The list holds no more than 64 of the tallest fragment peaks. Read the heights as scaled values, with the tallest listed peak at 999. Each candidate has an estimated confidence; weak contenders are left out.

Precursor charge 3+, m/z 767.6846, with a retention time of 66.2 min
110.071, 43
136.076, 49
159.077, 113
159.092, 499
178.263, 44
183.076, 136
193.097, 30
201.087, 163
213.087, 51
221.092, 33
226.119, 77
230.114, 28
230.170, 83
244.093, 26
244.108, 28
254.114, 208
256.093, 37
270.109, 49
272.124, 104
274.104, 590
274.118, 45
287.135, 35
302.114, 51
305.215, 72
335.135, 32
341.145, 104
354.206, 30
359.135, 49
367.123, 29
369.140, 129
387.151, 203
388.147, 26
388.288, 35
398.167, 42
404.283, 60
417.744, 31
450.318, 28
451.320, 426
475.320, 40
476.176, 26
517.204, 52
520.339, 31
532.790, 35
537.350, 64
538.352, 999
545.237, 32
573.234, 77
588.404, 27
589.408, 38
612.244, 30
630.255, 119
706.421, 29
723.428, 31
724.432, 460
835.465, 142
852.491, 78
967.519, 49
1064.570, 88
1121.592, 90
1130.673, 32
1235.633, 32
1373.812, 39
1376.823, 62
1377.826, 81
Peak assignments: y1 (451.320), y2 (538.352), y3 (724.432), y4 (852.491), y5 (967.519), y6 (1064.570), y6^2+ (532.790), y7 (1121.592), y8 (1235.633), b2 (201.087), b3 (272.124), b4 (387.151), b5 (573.234), b6 (630.255), y2-H2O (520.339), y3-H2O (706.421), y3-NH3^2+ (354.206), y4-NH3 (835.465), y4-H2O^2+ (417.744), b2-H2O (183.076), b3-H2O (254.114), b4-H2O (369.140), b6-H2O (612.244), a5 (545.237), internal SA (159.077), internal GY-CO (193.097), internal PD (213.087), internal GY (221.092), internal EN (244.093), internal WG (244.108), internal SAD-H2O (256.093), internal GPD (270.109), internal SAD (274.104), internal WS (274.118), internal DW (302.114), internal PDQ (341.145), internal DWG (359.135), internal GSEN (388.147), internal ENGP (398.167), internal DQWS (517.204), immonium Y (136.076), immonium W (159.092), intact tag (305.215)
ID: [Acetyl]-ASADWGYGSENGPDQWSK[TMTpro], probability 99%
Mass error: +0.6 ppm
Intensity explained: 86%
Backbone bonds with an ion: 13 of 17
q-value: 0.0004
Neutral mass: 2300.032 Da

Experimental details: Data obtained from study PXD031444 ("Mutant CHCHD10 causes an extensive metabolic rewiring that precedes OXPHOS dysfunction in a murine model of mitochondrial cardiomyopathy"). Sample source (organism): Mus musculus. Sample details: material: heart. The digest was prepared with trypsin. Instrument and fragmentation method: Orbitrap Fusion Lumos, HCD.